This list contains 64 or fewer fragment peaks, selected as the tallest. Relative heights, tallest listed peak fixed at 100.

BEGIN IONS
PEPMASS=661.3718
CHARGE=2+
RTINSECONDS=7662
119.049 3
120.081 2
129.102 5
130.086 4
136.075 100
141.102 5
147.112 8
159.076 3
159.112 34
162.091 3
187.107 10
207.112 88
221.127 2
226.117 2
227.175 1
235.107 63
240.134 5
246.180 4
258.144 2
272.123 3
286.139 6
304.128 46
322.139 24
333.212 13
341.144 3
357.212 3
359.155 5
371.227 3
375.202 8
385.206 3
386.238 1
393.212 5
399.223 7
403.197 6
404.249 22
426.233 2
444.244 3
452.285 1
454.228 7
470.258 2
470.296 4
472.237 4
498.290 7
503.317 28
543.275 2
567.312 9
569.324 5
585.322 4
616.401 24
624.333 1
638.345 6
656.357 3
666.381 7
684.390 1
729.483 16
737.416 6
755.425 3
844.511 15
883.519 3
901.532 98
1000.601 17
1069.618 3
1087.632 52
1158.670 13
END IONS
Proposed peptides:
1) YASVGDIIVASVK (confident)
Molecular formula: C60H100N14O19 | Calculated mass: 1320.7289 Da | Matched intensity: 87%
Explained peaks: 147.112: y1, 246.180: y2, 333.212: y3, 404.249: y4, 503.317: y5, 616.401: y6, 729.483: y7, 844.511: y8, 901.532: y9, 1000.601: y10, 1087.632: y11, 1158.670: y12, 235.107: b2, 322.139: b3, 129.102: y1-H2O, 130.086: y1-NH3, 386.238: y4-H2O, 883.519: y9-H2O, 1069.618: y11-H2O, 304.128: b3-H2O, 403.197: b4-H2O, 207.112: a2, 159.076: internal AS, 159.112: internal SV-CO, 187.107: internal SV, 227.175: internal II, 240.134: internal ASV-H2O, 258.144: internal ASV, 272.123: internal VGD, 286.139: internal GDI, 357.212: internal VASV, 359.155: internal SVGD, 371.227: internal IVAS, 385.206: internal VGDI, 399.223: internal GDII, 136.075: Imm-Y

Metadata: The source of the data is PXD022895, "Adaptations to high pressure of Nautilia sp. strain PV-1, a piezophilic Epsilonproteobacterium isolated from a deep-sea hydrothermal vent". The specimen is from Nautilia sp. PV-1. The study examines how hydrostatic pressure affects protein expression in a piezophilic, thermophilic, chemolithoautotrophic deep-sea vent bacterium. Cells were grown in a high-pressure continuous culture at high pressure (20 MPa) and low pressure, and in low-pressure batch culture, and compared by label-free spectral-counting proteomics with two biological and two technical replicates. Cells lysed in Laemmli buffer with sonication and urea, SDS-PAGE gel bands trypsin-digested, peptides desalted on a precolumn and separated on a 75 µm nano column; label-free spectral counting on Q Exactive HF with nanoelectrospray. Recorded for this sample: strain: PV-1; material: cells; genome: NZ_CP026530. Proteins were subjected to digestion with trypsin. For these measurements the instrument was Q Exactive HF.